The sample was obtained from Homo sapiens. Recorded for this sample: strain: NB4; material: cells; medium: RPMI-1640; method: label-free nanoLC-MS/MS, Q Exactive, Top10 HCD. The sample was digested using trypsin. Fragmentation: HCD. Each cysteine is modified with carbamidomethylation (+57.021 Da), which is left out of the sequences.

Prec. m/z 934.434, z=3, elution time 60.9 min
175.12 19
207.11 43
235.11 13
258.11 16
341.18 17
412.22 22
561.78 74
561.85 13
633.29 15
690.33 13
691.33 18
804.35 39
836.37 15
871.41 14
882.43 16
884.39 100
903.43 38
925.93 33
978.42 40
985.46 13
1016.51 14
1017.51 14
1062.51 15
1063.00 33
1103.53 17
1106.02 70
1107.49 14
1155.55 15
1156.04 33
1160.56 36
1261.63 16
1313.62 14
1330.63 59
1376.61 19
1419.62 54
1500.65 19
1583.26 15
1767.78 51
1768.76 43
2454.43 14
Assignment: SFEQVSGVTVPHNPSSAVGCGAGTDANR
ID confidence: 90%
PTMs: only the fixed ones
Formula: C115H181N37O43S
Matched intensity: 41%
Backbone bonds with an ion: 9 of 27
Protein: Hyccin (HYCC1, Q9BYI3)
Protein's organism: Homo sapiens
Measured neutral mass: 2800.280 Da
Labelled peaks: 175.12 y1; 633.29 y6; 978.42 y10; 1419.62 y15; 1767.78 y18; 884.39 y18(2+); 1062.51 y22(2+); 1106.02 y23(2+); 1155.55 y24(2+); 235.11 b2; 1016.51 b10-18; 207.11 a2; 1017.51 b10-18+i